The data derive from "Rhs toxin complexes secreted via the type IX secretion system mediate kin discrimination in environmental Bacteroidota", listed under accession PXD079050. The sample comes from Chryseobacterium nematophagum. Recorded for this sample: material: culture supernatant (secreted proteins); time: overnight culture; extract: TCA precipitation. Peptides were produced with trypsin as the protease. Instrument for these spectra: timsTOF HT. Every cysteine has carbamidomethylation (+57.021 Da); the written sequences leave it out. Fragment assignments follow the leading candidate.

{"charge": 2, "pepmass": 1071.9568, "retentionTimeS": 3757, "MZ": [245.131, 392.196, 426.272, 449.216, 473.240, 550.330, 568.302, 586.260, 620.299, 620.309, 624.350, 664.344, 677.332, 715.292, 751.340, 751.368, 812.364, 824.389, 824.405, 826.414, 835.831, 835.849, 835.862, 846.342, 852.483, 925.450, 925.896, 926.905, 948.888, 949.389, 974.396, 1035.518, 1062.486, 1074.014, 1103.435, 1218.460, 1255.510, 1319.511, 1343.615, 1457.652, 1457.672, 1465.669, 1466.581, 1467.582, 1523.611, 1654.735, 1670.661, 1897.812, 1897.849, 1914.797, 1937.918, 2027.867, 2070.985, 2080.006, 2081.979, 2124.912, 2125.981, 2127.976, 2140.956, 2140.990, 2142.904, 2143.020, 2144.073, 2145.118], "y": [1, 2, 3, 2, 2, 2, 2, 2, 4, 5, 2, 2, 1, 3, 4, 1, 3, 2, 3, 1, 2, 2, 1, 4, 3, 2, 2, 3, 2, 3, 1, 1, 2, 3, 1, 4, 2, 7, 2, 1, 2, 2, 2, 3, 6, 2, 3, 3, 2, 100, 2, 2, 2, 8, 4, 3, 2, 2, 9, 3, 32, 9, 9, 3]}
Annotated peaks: y4 586.260; y5 715.292; y6 846.342; y7 974.396; y8 1103.435; y9 1218.460; y10 1319.511; y11 1466.581; y12 1523.611; y13 1670.661; y13++ 835.831; y15 1914.797; y16 2027.867; b4 473.240; b5 620.309; b6 677.332; b7 824.405; b8 925.450; y10-CH4SO 1255.510; y15-H2O++ 948.888; y15-NH3++ 949.389; precursor 2142.904; internal PF 245.131; internal PFF 392.196; internal PFFG 449.216
Best match: DIPFFGFTDEQMEEYM[Oxidation]K (confidence 0.98)
Molecular formula: C97H135N19O32S2
Matched intensity: 63%
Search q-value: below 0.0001
Order not shown by the fragments: P3-F4, E14-K17